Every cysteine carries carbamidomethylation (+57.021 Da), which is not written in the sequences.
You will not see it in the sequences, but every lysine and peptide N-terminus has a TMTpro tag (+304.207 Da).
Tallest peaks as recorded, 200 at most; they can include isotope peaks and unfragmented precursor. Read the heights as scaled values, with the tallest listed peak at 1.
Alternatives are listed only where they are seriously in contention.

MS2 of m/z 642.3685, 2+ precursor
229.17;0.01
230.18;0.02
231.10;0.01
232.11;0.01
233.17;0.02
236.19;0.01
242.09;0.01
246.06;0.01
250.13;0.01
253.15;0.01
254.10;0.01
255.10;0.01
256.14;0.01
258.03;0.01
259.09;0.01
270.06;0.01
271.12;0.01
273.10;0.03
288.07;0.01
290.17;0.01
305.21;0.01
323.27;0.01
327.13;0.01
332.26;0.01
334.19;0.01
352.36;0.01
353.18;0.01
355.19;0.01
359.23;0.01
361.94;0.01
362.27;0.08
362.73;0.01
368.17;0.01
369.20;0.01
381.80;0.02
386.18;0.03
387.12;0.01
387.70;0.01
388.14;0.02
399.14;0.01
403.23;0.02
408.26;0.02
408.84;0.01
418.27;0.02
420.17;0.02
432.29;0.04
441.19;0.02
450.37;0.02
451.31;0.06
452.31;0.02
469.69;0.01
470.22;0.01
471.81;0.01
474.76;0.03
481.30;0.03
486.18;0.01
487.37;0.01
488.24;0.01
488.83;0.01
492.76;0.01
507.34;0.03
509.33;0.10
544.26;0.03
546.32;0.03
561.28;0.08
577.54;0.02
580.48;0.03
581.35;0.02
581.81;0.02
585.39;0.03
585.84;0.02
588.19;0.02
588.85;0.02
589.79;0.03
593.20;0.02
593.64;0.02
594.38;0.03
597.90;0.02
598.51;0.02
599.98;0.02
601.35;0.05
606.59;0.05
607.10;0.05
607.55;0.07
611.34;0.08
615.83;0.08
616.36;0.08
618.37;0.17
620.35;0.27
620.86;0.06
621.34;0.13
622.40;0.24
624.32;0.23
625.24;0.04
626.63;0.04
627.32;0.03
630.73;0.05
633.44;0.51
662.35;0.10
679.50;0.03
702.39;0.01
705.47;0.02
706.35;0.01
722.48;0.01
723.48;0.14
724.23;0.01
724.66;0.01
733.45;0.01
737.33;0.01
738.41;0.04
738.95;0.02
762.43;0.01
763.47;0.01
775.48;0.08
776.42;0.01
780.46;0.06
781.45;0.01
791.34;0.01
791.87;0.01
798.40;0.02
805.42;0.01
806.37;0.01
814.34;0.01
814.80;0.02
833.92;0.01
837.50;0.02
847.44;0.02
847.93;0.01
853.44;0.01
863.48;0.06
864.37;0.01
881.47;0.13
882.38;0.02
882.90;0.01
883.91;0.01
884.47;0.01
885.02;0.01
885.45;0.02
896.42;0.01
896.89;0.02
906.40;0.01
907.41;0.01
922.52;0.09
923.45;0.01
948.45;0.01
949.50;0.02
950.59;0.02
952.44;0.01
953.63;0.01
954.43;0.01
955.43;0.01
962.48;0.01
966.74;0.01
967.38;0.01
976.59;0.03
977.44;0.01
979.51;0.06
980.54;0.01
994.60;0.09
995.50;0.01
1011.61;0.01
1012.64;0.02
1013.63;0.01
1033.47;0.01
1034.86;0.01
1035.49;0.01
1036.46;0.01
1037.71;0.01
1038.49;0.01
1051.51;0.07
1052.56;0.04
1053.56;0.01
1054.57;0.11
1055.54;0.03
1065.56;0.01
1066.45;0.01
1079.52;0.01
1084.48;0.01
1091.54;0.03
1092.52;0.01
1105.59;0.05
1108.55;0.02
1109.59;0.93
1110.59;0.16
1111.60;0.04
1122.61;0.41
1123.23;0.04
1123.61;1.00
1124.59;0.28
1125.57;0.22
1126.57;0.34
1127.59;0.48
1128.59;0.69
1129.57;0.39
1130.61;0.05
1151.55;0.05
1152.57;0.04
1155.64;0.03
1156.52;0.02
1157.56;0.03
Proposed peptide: GFLTGTLDR - confident, 99%
Molecular formula: C51[13C]7H95N13[15N]2O17 | Mass error: +1.4 ppm | Measured neutral mass: 1282.722 Da
Matched peaks:
* 403.23 = y3 +LDR
* 561.28 = y5 +GT
* 662.35 = y6 +T
* 775.48 = y7 +L
* 922.52 = y8 +F
* 362.27 = b1 +G
* 509.33 = b2 +F
* 622.40 = b3 +L
* 723.48 = b4 +T
* 780.46 = b5 +G
* 881.47 = b6 +T
* 994.60 = b7 +L
* 1109.59 = b8 +D
* 273.10 = y2-17
* 386.18 = y3-17
* 544.26 = y5-17
* 863.48 = b6-18
* 976.59 = b7-18
* 1091.54 = b8-18
* 481.30 = a2
* 594.38 = a3
* 633.44 = precursor-18^2
* 776.42 = y7 M+1
* 781.45 = b5 M+1
* 864.37 = b6-18 M+1
* 882.38 = b6 M+1
* 923.45 = y8 M+1
* 977.44 = b7-18 M+1
* 995.50 = b7 M+1
* 1092.52 = b8-18 M+1
* 1110.59 = b8 M+1

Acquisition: Sampled organism(s): Streptomyces formicae. Sample conditions: material: whole-cell biomass; medium: SFM agar; time: 5 days growth. Digestion was done with trypsin. Acquisition details: instrument Orbitrap Eclipse, fragmentation CID. Fragments were measured at unit resolution, so match them within 0.5 m/z.